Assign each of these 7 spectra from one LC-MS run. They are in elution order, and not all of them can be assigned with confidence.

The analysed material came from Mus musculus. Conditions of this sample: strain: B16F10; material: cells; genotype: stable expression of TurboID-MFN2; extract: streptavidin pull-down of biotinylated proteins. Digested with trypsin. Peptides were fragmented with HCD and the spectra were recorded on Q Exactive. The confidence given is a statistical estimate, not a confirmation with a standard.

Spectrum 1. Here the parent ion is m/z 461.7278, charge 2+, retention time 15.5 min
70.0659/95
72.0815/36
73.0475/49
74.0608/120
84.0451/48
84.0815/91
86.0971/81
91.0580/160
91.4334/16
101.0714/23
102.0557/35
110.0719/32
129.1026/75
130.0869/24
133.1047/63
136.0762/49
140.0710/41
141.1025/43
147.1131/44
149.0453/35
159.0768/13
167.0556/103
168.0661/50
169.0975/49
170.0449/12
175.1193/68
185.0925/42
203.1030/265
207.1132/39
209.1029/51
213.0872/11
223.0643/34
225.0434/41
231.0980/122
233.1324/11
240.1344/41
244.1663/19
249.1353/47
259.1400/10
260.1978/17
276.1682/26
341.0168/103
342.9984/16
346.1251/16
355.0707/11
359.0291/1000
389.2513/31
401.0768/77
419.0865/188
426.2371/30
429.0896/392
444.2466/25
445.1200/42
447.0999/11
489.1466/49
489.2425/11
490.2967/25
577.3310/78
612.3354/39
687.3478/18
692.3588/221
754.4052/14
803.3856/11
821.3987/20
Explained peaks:
- 74.06: a1
- 84.05: immonium E-H2O
- 86.10: immonium L/I
- 102.06: immonium E
- 175.12: y1
- 203.10: a2
- 213.09: b2-H2O
- 231.10: b2
- 259.14: y2-NH3
- 276.17: y2
- 346.13: b3
- 389.25: y3
- 490.30: y4
- 577.33: y5
- 692.36: y6
- 803.39: y7-H2O
- 821.40: y7
First choice: TEN[+0.9840]STLTR (secure)
Modified residues: deamidation on N3
Molecular formula: C36H63N11O17
Monoisotopic mass: 921.4403 Da
Precursor error: +0.8 ppm
Explained intensity: 25%
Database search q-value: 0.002

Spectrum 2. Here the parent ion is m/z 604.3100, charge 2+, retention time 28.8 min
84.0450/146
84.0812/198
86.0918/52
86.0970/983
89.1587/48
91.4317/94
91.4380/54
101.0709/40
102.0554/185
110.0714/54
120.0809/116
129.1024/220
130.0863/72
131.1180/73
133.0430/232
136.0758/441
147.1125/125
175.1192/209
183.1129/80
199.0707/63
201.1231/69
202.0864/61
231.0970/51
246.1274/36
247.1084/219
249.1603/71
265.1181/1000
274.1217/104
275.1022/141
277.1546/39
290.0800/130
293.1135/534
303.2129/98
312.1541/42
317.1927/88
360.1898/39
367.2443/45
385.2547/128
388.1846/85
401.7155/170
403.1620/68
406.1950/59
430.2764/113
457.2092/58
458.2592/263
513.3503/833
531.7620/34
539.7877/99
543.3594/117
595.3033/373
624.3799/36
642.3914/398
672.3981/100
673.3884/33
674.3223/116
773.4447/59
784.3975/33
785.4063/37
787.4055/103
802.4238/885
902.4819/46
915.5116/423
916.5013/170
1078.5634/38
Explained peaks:
- 84.05: immonium E-H2O
- 84.08: immonium K-NH3
- 86.10: immonium L/I
- 102.06: a1
- 129.10: y1-H2O
- 130.09: y1-NH3
- 133.04: immonium C(cam)
- 136.08: immonium Y
- 147.11: y1
- 246.13: int(LC[+57.0215]-CO)
- 249.16: int(YL-CO)
- 265.12: a2
- 274.12: int(LC[+57.0215])
- 275.10: b2-H2O
- 277.15: int(YL)
- 290.08: int(C[+57.0215]E)
- 293.11: b2
- 303.21: y2
- 367.24: int(PLR)
- 388.18: b3-H2O
- 401.72: y6^2+
- 403.16: int(LC[+57.0215]E)
- 406.20: b3
- 458.26: y7^2+
- 513.35: y4
- 539.79: y8^2+
- 595.30: precursor-H2O^2+
- 624.38: y5-H2O
- 642.39: y5
- 802.42: y6
- 915.51: y7
- 1078.56: y8
First choice: EYLC[+57.0215]EPLRK (secure)
Modified residues: carbamidomethylation on C4
Molecular formula: C53H86N14O16S
Monoisotopic mass: 1206.6067 Da
Precursor error: -1.0 ppm
Explained intensity: 77%
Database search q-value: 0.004
Cleavage: one end was not made by the enzyme

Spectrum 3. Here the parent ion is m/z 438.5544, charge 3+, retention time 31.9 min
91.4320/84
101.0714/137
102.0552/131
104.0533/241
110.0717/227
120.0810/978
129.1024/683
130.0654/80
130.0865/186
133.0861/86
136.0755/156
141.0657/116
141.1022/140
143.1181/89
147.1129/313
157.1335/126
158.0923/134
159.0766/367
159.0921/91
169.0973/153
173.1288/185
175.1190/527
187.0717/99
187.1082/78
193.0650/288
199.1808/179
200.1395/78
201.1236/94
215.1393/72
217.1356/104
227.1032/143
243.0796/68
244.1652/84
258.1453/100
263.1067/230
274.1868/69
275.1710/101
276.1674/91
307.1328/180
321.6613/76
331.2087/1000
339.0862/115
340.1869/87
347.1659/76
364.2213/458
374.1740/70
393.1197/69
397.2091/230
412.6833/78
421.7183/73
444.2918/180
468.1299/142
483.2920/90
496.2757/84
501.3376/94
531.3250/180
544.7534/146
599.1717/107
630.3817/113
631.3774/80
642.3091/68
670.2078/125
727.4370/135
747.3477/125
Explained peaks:
- 110.07: immonium H
- 120.08: immonium F
- 129.10: y1-H2O
- 130.09: y1-NH3
- 141.10: a2
- 147.11: y1
- 169.10: b2
- 258.15: int(VAS)
- 374.17: y6^2+
- 397.21: b4
- 496.28: b5
- 642.31: y5-H2O
- 747.35: y6
First choice: PALDVASDNHFK (favoured)

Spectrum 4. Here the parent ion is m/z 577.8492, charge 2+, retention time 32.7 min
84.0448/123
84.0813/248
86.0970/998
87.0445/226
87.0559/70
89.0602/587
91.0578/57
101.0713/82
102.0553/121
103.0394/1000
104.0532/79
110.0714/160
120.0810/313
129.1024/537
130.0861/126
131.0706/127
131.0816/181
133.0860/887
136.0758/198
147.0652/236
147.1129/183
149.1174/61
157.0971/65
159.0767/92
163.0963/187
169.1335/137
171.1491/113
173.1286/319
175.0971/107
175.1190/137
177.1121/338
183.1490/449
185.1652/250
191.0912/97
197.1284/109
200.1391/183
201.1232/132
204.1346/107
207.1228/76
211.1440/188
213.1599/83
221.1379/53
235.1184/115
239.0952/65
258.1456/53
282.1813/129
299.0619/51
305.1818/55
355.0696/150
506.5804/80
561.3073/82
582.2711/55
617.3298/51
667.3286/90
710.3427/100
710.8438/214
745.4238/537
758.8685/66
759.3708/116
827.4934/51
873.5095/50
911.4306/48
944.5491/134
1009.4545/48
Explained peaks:
- 84.08: immonium K-NH3
- 86.10: immonium L/I
- 120.08: immonium F
- 129.10: y1-H2O
- 130.09: y1-NH3
- 147.11: y1
- 183.15: a2
- 204.13: y2
- 211.14: b2
- 282.18: b3
- 305.18: y3
- 745.42: y7
- 944.55: y9
First choice: PIAKPPVFTGK (probable)
Modified residues: none
Molecular formula: C56H91N13O13
Monoisotopic mass: 1153.6859 Da
Precursor error: -1.8 ppm
Explained intensity: 33%
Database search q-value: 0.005
Cleavage: one end was not made by the enzyme

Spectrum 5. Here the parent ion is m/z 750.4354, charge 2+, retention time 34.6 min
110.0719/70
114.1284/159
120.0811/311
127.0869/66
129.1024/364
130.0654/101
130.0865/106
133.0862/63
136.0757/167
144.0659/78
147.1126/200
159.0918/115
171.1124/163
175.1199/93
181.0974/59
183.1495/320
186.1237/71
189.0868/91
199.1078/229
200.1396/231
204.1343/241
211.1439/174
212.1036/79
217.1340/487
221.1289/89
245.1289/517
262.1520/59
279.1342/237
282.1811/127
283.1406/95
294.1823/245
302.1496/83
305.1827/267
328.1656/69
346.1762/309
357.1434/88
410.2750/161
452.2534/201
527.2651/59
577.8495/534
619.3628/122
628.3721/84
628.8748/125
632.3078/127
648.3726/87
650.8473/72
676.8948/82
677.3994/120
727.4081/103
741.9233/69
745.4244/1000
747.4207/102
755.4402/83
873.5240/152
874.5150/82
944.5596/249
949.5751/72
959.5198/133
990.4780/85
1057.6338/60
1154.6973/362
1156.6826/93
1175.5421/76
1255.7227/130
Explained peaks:
- 120.08: immonium F
- 129.10: y1-H2O
- 130.09: y1-NH3
- 147.11: y1
- 171.11: int(PT-CO)
- 181.10: int(PT-H2O)
- 183.15: int(PI-CO)
- 186.12: y2-H2O
- 199.11: int(PT)
- 200.14: int(AK)
- 204.13: y2
- 211.14: int(PI)
- 217.13: a2
- 245.13: b2
- 282.18: int(PIA)
- 294.18: int(PPV)
- 305.18: y3
- 328.17: b3-H2O
- 346.18: b3
- 410.28: int(PIAK)
- 452.25: y4
- 577.85: y11^2+
- 619.36: y12-H2O^2+
- 628.37: y12^2+
- 628.87: y12^2+ isotope
- 648.37: y6
- 676.89: y13^2+
- 677.40: y13^2+ isotope
- 727.41: y7-H2O
- 741.92: precursor-NH3^2+
- 745.42: y7
- 755.44: b7
- 873.52: y8
- 944.56: y9
- 1057.63: y10
- 1154.70: y11
- 1255.72: y12
First choice: FPTPIAKPPVFTGK (secure)
Modified residues: none
Molecular formula: C74H114N16O17
Monoisotopic mass: 1498.8548 Da
Precursor error: +1.0 ppm
Explained intensity: 76%
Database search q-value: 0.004
Cleavage: one end was not made by the enzyme

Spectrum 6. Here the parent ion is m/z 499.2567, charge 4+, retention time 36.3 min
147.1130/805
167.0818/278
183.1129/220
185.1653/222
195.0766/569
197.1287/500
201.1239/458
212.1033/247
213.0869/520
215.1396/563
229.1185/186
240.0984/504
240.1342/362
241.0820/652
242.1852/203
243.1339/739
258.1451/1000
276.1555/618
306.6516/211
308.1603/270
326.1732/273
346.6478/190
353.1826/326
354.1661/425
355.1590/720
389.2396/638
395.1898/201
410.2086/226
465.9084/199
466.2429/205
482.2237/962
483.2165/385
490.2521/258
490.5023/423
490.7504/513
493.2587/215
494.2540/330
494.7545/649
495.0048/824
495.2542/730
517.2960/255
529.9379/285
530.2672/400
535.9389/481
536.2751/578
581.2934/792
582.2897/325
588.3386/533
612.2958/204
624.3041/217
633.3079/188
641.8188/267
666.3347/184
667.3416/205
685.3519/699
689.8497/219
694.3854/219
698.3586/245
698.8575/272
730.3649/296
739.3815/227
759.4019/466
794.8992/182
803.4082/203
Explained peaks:
- 147.11: y1
- 201.12: int(EV-CO)
- 215.14: int(EI-CO)
- 229.12: int(EV)
- 240.10: b2-H2O
- 241.08: b2-NH3
- 242.19: int(LK)
- 243.13: int(EI)
- 258.15: y2-H2O
- 276.16: y2
- 353.18: b3-H2O
- 354.17: b3-NH3
- 389.24: y3
- 395.19: int(LKE[+23.9581])
- 465.91: y12^3+
- 466.24: y12^3+ isotope
- 482.22: b4-H2O
- 483.22: b4-NH3
- 494.25: int(VLKE[+23.9581])
- 494.75: precursor-H2O^4+
- 495.00: precursor-NH3^4+
- 495.25: precursor-NH3^4+ isotope
- 517.30: y4
- 581.29: b5-H2O
- 588.34: y5
- 633.31: y11-NH3^2+
- 641.82: y11^2+
- 685.35: y6-NH3
- 689.85: y12-NH3^2+
- 694.39: b6-H2O
- 698.36: y12^2+
- 698.86: y12^2+ isotope
- 730.36: b13-H2O^2+
- 739.38: y13-NH3^2+
- 759.40: y7
- 803.41: y14-H2O^2+
First choice: QEIEVLKEEIGNAQLEK with an aluminium ion in place of three protons (+23.958 Da); the site is not settled (probable)

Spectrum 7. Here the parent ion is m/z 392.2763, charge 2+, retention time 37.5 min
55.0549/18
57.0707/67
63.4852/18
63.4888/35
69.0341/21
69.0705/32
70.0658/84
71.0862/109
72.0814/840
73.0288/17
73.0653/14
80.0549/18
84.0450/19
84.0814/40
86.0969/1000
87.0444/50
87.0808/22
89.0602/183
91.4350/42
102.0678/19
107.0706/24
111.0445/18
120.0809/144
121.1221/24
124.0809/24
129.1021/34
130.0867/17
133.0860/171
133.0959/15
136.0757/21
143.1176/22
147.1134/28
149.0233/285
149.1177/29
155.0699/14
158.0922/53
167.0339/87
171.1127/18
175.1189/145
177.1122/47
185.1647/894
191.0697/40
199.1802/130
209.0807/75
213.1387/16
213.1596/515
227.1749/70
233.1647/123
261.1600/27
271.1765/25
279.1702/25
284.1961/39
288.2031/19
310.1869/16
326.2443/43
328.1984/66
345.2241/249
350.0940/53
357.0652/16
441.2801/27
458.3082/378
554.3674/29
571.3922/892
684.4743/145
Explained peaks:
- 72.08: immonium V
- 86.10: immonium L/I
- 143.12: int(LG-CO)
- 158.09: y1-NH3
- 171.11: int(LG)
- 175.12: y1
- 185.16: a2
- 199.18: int(LL-CO)
- 213.16: b2
- 227.17: int(LL)
- 271.18: y2-NH3
- 284.20: int(LLG)
- 288.20: y2
- 326.24: b3
- 328.20: y3-NH3
- 345.22: y3
- 441.28: y4-NH3
- 458.31: y4
- 554.37: y5-NH3
- 571.39: y5
- 684.47: y6
First choice: VLLLGLR (outside chance) or VILLGLR (outside chance) or VIILGLR (outside chance)
I/L variants: identical fragment masses.